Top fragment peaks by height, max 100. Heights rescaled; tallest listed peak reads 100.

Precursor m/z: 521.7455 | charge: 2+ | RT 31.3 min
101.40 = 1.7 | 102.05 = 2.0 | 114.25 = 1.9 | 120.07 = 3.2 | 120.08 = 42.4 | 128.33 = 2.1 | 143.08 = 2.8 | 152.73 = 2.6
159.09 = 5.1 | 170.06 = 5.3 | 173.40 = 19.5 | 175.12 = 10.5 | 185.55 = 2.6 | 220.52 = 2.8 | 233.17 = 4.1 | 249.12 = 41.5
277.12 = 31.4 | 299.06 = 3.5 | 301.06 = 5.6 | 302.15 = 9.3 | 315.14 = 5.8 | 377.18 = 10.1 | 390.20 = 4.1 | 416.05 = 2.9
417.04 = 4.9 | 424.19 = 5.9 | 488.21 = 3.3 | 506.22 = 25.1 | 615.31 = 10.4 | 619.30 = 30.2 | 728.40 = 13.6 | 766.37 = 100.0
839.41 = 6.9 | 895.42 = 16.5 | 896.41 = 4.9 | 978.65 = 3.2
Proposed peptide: FEFLESN(deam)R
Reliability: 0.95
Mods: deamidation on N7
Explained intensity: 72%
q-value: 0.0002
Neutral mass: 1041.476 Da
Peak identities:
- 102.05: E immonium
- 120.08: F immonium
- 175.12: y1
- 249.12: a2
- 277.12: b2
- 377.18: y3
- 390.20: internal EFL
- 424.19: b3
- 488.21: y4-H2O
- 506.22: y4
- 619.30: y5
- 766.37: y6
- 895.42: y7

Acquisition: The origin of the sample is Ferrimicrobium acidiphilum DSM 19497. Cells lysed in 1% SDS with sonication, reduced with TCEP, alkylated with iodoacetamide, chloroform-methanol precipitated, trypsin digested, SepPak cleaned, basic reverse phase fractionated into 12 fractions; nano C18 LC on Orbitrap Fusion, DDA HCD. Sample conditions: strain: DSM 19497; material: cells. The digesting enzyme was trypsin. Mass spectrometer: Orbitrap Fusion. Fragmentation method: HCD.